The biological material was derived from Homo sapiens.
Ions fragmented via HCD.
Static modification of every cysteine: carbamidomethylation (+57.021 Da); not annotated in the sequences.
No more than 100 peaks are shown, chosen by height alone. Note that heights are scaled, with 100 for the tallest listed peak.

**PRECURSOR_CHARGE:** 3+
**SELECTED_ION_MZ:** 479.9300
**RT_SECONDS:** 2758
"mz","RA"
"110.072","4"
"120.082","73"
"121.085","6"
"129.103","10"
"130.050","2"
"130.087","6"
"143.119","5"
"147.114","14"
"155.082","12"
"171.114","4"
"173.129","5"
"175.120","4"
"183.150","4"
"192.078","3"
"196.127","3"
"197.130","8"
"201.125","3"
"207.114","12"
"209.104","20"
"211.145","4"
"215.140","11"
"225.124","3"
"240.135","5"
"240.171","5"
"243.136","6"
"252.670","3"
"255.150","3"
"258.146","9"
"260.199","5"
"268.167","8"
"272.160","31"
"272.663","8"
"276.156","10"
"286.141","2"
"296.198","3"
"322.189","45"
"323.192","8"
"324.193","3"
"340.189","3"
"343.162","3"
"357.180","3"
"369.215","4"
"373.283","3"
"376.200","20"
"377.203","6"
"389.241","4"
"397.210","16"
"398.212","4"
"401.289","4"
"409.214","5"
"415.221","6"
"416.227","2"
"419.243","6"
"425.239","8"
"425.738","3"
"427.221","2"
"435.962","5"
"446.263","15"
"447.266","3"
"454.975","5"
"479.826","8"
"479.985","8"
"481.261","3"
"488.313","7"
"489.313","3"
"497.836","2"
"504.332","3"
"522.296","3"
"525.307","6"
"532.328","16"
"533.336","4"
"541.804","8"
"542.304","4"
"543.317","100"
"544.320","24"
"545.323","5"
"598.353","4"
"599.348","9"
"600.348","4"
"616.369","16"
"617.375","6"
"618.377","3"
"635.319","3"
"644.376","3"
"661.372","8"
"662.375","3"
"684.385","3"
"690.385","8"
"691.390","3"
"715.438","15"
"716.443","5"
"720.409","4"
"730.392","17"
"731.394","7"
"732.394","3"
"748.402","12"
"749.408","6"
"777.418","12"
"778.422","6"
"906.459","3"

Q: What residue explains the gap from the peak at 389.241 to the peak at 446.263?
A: Observed 57.022, residue mass 57.021, matched to glycine (G).

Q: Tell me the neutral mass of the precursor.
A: In daltons, 1436.768, from (m/z − 1.00728) × 3.

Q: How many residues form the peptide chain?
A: A total of 13 residues.

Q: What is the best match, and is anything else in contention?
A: AHLPLESFPGIEK (prob. 0.99)

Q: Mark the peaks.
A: 147.114 is y1+ | 276.156 is y2+ | 389.241 is y3+ | 446.263 is y4+ | 543.317 is y5+ | 272.160 is y5++ | 690.385 is y6+ | 777.418 is y7+ | 906.459 is y8+ | 209.104 is b2+ | 322.189 is b3+ | 419.243 is b4+ | 532.328 is b5+ | 661.372 is b6+ | 748.402 is b7+ | 129.103 is y1-H2O+ | 130.087 is y1-NH3+ | 258.146 is y2-H2O+ | 525.307 is y5-H2O+ | 730.392 is b7-H2O+ | 504.332 is a5+ | 720.409 is a7+ | 143.119 is int(GI-CO) | 155.082 is int(PG) | 171.114 is int(GI) | 183.150 is int(LP-CO) | 211.145 is int(LP) | 215.140 is int(LE-CO) | 225.124 is int(LE-H2O) | 243.136 is int(LE) | 268.167 is int(PGI) | 340.189 is int(PLE) | 397.210 is int(PGIE) | 427.221 is int(PLES) | 110.072 is imm(H) | 120.082 is imm(F) | 121.085 is imm(F) isotope | 272.663 is y5++ isotope | 323.192 is b3+ isotope | 324.193 is b3+ 2nd isotope | 398.212 is int(PGIE) isotope | 447.266 is y4+ isotope | 544.320 is y5+ isotope | 545.323 is y5+ 2nd isotope | 662.375 is b6+ isotope | 691.390 is y6+ isotope | 731.394 is b7-H2O+ isotope | 732.394 is b7-H2O+ 2nd isotope | 749.408 is b7+ isotope | 778.422 is y7+ isotope

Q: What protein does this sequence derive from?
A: Flavin-containing monooxygenase 5 (FMO5, P49326), residues 154 to 166.

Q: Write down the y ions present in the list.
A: y1, y2, y3, y4, y5, y6, y7 and y8.

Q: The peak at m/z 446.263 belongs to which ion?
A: m/z 446.263 is due to y4+, that is, the last 4 residues (GIEK), charge 1+.